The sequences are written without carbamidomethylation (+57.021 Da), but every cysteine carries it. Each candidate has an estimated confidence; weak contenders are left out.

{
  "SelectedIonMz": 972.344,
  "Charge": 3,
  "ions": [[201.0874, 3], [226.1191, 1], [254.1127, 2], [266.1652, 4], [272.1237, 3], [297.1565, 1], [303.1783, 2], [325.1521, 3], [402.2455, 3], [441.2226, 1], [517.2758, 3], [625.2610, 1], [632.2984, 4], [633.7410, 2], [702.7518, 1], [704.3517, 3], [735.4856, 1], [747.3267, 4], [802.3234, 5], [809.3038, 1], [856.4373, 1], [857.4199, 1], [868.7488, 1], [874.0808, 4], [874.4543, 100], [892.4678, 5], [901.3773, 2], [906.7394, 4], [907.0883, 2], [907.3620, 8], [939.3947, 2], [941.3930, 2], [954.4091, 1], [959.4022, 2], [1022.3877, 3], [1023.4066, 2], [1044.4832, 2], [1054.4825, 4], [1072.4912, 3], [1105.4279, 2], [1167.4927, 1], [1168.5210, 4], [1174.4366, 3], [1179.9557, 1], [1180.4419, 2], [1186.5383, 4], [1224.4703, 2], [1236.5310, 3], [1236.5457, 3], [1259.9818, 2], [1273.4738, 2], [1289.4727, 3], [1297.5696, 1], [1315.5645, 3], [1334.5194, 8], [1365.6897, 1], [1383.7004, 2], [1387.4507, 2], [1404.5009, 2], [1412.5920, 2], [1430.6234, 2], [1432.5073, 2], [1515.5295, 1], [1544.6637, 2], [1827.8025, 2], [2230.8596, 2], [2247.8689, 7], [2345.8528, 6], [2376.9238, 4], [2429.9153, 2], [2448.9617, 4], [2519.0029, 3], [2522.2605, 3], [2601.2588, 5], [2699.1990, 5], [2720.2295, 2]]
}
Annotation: 303.1783 [y2]; 402.2455 [y3]; 517.2758 [y4]; 632.2984 [y5]; 747.3267 [y6]; 907.3620 [y7]; 1022.3877 [y8]; 201.0874 [b2]; 272.1237 [b3]; 959.4022 [b9]; 1072.4912 [b10]; 1186.5383 [b11]; 1315.5645 [b12]; 1430.6234 [b13]; 1105.4279 [y9-H3PO4]; 1387.4507 [y11-H3PO4]; 2345.8528 [y19-H3PO4]; 1273.4738 [y21-H3PO4^2]; 254.1127 [b3-H2O]; 325.1521 [b4-H2O]; 941.3930 [b9-H2O]; 1054.4825 [b10-H2O]; 1168.5210 [b11-H2O]; 1297.5696 [b12-H2O]; 1412.5920 [b13-H2O]
Best hit: EAAAESDRELNEDDS(ph)T(ph)DCDDDVQR
Estimated probability: 0.99
Alternatives: none
Chemical formula: C104H165N33O59P2S
Calculated mass: 2914.0121 Da
Matched intensity: 25%
Cleavages seen: 14 of 23
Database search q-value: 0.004
From protein: E3 ubiquitin-protein ligase RNF139 (RNF139, Q8WU17)
Location: 620-643
Taxon: Homo sapiens
Neutral mass: 2914.010 Da
Stretches of unproven order: E1-A2, A4-E9, D14-T16, Q23-R24

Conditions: The sample was sourced from Homo sapiens. Proteins were subjected to digestion with trypsin. MS instrument: Q Exactive HF-X. The software merged each recognised isotope cluster into one peak at charge 1.